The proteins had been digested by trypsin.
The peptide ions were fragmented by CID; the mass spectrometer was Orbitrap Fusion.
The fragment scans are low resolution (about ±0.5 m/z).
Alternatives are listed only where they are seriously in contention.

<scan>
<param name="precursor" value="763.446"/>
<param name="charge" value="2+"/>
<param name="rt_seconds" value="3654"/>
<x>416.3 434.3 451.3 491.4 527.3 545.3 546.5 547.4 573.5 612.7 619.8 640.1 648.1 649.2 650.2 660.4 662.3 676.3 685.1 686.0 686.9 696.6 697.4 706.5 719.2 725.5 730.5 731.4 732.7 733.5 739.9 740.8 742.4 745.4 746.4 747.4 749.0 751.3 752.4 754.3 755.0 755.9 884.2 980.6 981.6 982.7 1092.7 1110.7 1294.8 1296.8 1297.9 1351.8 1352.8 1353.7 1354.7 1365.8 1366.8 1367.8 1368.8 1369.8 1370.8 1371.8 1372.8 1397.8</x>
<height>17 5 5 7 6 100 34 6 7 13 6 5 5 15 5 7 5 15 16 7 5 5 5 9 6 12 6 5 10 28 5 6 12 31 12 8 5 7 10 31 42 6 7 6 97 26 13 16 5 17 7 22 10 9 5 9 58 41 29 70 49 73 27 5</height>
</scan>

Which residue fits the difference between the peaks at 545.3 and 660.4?
Spacing 115.1 -> aspartate (D), residue mass 115.0.

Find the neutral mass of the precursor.
It comes to 1524.877 Da, via (m/z − 1.00728) × 2.

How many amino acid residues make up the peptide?
7 residues in total.

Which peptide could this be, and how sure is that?
[TMTpro]-EK[TMTpro]DEQIR (0.99)

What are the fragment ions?
416.3 (y3), 545.3 (y4), 660.4 (y5), 1092.7 (y6), 434.3 (b1), 981.6 (b3), 1110.7 (b4), 1351.8 (b6), 527.3 (y4-H2O), 754.3 (prec-H2O^2+), 982.7 (b3 isotope), 1352.8 (b6 isotope)

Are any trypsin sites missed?
The count is 1, after K2.

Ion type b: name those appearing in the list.
b1, b3, b4 and b6.